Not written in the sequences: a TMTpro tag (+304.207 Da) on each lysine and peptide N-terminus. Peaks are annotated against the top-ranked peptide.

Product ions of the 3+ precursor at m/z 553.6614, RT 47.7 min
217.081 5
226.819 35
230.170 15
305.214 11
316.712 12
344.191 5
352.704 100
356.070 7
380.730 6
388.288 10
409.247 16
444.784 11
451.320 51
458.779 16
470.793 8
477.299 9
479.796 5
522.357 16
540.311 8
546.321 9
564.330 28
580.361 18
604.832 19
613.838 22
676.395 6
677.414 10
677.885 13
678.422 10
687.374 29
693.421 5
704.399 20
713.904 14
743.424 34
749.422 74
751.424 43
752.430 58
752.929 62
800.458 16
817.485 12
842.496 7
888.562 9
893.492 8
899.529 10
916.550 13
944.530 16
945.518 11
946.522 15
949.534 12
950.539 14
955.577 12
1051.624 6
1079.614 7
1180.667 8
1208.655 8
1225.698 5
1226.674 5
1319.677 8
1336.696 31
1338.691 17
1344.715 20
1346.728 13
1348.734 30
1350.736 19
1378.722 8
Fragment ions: 451.32 y1, 580.36 y2, 743.42 y3, 842.50 y4, 955.58 y5, 704.40 b3, 352.70 b3^2, 817.49 b4, 409.25 b4^2, 916.55 b5, 458.78 b5^2, 1079.61 b6, 540.31 b6^2, 1208.66 b7, 604.83 b7^2, 687.37 b3-17, 344.19 b3-17^2, 800.46 b4-17, 899.53 b5-17, 888.56 a5, 1051.62 a6, 1180.67 a7, 305.21 intact tag
Match: RQDLVYEK
ID confidence: 99%
Modifications: only the fixed ones; Precursor error: -1.5 ppm; Intensity explained: 38%; Backbone bonds with an ion: 5 of 7; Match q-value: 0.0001; Stretches of unproven order: R1-D3
Further peaks fit a co-eluting peptide: TASLTDAGNAK (3+), giving 477.30 b2, 522.36 y2, 564.33 b3, 677.41 b4, 693.42 y4, 893.49 b6

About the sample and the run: Proteolysis: trypsin. The peptides were measured on Orbitrap Fusion Lumos.